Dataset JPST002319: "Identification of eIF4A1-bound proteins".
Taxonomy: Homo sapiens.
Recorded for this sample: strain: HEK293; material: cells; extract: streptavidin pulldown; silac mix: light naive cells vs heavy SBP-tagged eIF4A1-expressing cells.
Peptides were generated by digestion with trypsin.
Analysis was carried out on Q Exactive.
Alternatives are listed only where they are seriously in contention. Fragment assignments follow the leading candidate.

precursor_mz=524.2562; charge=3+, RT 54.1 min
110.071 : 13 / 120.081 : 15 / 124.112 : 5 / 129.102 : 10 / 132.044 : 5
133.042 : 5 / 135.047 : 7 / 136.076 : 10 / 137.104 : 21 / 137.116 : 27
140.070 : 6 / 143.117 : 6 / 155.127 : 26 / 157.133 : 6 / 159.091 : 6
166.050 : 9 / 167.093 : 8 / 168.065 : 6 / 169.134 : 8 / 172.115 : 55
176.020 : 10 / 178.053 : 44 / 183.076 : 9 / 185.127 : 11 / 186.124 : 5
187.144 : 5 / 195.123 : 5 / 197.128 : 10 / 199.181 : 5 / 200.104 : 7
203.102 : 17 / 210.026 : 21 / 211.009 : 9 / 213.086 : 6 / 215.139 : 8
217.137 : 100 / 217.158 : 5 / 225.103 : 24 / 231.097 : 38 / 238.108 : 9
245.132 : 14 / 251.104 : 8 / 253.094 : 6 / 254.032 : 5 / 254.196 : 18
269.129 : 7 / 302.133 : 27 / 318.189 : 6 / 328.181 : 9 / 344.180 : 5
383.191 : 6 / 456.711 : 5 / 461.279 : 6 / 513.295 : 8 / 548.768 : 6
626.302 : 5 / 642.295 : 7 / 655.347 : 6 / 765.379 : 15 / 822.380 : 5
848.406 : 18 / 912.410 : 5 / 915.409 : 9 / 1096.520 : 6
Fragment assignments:
y1 +K[Label:13C(6)15N(2)]: 155.127
y2 +V: 254.196
y4 +C[Carbamidomethyl]V: 513.295
y6 +HD: 765.379
y6++: 383.191
y7 +M[Oxidation]: 912.410
y7++: 456.711
y9 +AI: 1096.520
y9++: 548.768
b2 +ML: 245.132
y1-H2O: 137.116
a2: 217.137
a3: 318.189
int. TEA: 302.133
int. LTE: 344.180
Imm-H: 110.071
Imm-C(cam): 133.042
Likeliest peptide: MLTEAIM[Oxidation]HDC[Carbamidomethyl]VVK[Label:13C(6)15N(2)] (prob. 99%)
Molecular formula: C59[13C]6H111N15[15N]2O21S3
Monoisotopic mass: 1569.7445 Da
Bonds covered: 7 of 12
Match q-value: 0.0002
Measured neutral mass: 1569.747 Da
Stretches of unproven order: M1-L2, T3-E4, A5-I6, H8-D9, C10-V11